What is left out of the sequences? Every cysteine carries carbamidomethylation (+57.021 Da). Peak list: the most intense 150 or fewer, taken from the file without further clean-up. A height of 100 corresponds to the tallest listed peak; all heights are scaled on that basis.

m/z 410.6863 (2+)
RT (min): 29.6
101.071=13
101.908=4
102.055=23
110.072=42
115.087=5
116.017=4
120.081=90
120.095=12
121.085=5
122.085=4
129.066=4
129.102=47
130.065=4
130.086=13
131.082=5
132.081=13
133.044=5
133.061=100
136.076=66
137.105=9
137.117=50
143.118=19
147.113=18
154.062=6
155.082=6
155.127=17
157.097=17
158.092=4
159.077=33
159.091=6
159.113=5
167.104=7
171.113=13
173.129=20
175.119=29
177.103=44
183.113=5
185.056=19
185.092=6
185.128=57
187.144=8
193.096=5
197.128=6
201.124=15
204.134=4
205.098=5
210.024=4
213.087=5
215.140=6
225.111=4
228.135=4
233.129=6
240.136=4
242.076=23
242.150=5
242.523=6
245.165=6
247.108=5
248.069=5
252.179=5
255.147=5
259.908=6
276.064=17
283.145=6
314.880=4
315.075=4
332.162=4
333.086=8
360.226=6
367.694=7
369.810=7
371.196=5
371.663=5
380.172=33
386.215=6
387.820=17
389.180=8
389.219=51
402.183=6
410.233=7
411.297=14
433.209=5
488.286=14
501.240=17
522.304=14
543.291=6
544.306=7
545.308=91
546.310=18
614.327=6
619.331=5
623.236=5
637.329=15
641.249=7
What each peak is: 185.128: y1 +R(+10.01), 389.219: y3 +GF, 488.286: y4 +V, 545.308: y5 +G, 276.064: b2 +DC, 333.086: b3 +G, 315.075: b3-H2O, 248.069: a2, 120.081: immonium F, 133.044: immonium C(cam), 121.085: immonium F isotope, 546.310: y5 isotope
Peptide candidates:
- DCGVGFR(+10.01)	95%
Formula: C27[13C]6H51N7[15N]4O11S | Theoretical neutral mass: 819.3573 Da | Precursor error: +0.9 ppm | Intensity explained: 26% | Bonds covered: 4 of 6 | Source protein: Midkine (MDK, P21741) | Residues: 51-57

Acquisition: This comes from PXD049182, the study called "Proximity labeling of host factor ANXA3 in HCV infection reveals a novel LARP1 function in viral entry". SILAC-labeled Huh7.5 cells, biotin labeling, streptavidin pull-down of mixed light/heavy lysates, SDS-PAGE and in-gel trypsin digestion; nanoAcquity C18 60 min gradient, Q Exactive DDA top15 HCD. Recorded for this sample: organism: Homo sapiens; hepatitis C virus; strain: Huh7.5; material: cell lysate streptavidin pull-down; extract: biotinylated proteins, streptavidin enrichment, in-gel trypsin digest. The protein sample was treated with trypsin for digestion. Fragmentation by HCD; spectra measured on Q Exactive.